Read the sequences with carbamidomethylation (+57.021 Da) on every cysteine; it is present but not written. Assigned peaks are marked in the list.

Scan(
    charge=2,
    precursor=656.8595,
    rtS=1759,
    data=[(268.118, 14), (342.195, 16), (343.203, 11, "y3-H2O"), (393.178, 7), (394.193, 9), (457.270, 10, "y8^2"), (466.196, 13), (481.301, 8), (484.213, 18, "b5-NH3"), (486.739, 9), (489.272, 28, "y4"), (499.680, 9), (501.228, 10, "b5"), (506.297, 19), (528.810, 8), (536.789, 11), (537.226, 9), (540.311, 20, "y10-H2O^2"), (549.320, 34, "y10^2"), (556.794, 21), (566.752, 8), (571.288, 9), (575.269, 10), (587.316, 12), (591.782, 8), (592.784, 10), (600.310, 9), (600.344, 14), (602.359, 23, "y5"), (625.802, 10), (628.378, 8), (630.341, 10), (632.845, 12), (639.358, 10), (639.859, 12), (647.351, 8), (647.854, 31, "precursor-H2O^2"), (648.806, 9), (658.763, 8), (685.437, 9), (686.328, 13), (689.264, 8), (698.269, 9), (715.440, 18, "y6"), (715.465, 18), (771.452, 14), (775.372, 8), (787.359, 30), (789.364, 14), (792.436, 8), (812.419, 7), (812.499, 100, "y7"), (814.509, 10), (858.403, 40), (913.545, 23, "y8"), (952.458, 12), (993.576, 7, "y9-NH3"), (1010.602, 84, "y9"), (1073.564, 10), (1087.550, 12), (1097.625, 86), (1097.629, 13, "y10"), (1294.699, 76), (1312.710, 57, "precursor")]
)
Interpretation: TNSPTPLIQVSR (0.99)
Formula: C56H97N17O19
Monoisotopic mass: 1311.7147 Da
Explained intensity: 41%
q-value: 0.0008
Termini: one end was not made by the enzyme
Order not fixed by the main ion series: T1-N2, Q9-R12

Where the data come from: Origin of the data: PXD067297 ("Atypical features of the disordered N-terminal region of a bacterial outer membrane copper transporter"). The sample was prepared from Caulobacter vibrioides NA1000. Sample conditions: strain: NA1000; medium: PYE. Proteins were subjected to digestion with trypsin. The experiment used timsTOF Pro as its mass spectrometer.